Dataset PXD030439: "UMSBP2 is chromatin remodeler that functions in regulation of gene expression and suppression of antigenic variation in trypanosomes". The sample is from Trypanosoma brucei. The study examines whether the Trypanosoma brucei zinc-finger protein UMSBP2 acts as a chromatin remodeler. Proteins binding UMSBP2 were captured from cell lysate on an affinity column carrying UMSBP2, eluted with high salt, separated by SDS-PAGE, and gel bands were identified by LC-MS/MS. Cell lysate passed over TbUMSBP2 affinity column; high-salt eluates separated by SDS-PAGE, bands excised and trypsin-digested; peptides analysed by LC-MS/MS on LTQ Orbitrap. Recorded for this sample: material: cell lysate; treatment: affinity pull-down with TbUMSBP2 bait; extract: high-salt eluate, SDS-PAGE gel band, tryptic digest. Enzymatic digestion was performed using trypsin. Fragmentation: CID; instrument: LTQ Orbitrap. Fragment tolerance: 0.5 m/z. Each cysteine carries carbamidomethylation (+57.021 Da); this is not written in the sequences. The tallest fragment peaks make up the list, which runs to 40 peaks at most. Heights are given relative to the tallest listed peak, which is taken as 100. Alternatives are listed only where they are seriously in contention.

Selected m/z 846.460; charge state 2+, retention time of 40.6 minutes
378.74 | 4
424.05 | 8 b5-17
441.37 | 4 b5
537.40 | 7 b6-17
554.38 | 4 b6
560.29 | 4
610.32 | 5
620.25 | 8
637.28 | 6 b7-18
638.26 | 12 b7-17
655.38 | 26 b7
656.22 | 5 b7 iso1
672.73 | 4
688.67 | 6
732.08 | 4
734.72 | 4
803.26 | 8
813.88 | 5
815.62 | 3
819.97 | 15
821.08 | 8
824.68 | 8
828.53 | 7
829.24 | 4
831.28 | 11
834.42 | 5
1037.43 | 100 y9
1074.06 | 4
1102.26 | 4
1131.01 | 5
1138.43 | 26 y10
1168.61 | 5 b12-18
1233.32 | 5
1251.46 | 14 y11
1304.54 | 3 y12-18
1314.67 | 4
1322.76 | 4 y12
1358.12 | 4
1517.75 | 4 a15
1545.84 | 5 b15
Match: ANLAALTPSTMDFLVK (0.90)
PTMs: none; Matched intensity: 62%; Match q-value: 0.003; Protein match: Aspartate aminotransferase (Tb10.70.3710, Q38BN3); Position in protein: 376-391; Species: Trypanosoma brucei; Residues whose order the peaks leave open: A1-A4, P8-V15